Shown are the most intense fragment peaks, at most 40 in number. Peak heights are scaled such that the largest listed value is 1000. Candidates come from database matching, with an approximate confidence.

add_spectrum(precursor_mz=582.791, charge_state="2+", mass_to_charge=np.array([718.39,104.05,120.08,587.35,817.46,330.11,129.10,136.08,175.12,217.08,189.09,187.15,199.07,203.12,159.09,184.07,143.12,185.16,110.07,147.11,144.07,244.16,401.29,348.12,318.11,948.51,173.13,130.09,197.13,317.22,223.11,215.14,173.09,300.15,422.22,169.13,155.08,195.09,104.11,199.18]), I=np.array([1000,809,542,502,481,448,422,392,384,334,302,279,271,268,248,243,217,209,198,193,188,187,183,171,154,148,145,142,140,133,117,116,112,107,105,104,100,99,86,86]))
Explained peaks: 104.05 = imm(M); 175.12 = y1; 189.09 = a2; 199.07 = b2-H2O; 217.08 = b2; 300.15 = int GEL; 318.11 = int MGE; 330.11 = b3-H2O; 348.12 = b3; 401.29 = y3; 587.35 = y5; 718.39 = y6; 817.46 = y7; 948.51 = y8
Putative peptide: DTMVMGELIR
Conf.: 0.99
Competing matches: none
Modifications: none; Matched intensity: 51%; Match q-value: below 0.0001; Source protein: Ergothioneine biosynthesis protein 1 (egt-1, Q7RX33); Taxon: Neurospora crassa; Observed mass: 1163.567 Da

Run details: Species sampled: Neurospora crassa. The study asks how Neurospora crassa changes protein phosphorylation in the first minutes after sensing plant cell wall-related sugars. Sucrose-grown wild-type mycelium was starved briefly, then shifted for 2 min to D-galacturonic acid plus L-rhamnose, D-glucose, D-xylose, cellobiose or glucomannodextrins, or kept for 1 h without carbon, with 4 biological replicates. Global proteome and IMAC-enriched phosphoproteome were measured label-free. Conditions of this sample: strain: FGSC 2489; genotype: wild type; medium: Vogel's salts, pre-grown on 2% sucrose; treatment: D-galacturonic acid + L-rhamnose; dose: 1 mM each; time: 2 minute. Digestion protease: trypsin. Recorded on Q Exactive.